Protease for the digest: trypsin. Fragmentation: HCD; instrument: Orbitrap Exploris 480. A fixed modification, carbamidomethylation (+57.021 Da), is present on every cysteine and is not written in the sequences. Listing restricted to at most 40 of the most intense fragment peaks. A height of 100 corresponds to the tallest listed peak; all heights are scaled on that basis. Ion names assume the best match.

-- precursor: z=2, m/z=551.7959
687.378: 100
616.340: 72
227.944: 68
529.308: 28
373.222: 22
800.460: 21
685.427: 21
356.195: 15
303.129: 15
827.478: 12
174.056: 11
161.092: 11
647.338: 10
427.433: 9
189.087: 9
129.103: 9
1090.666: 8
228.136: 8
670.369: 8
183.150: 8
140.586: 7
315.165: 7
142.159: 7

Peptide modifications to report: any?
None.

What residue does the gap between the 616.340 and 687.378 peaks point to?
The peaks are 71.038 apart, matching alanine (A) with residue mass 71.037.

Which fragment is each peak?
161.09 [a2]; 189.09 [b2]; 228.14 [int NL]; 303.13 [b3]; 315.17 [int SNL]; 356.20 [y3-NH3]; 373.22 [y3]; 529.31 [y5]; 616.34 [y6]; 687.38 [y7]; 800.46 [y8]

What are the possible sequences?
TSNLASGVPTR (confidence 0.99)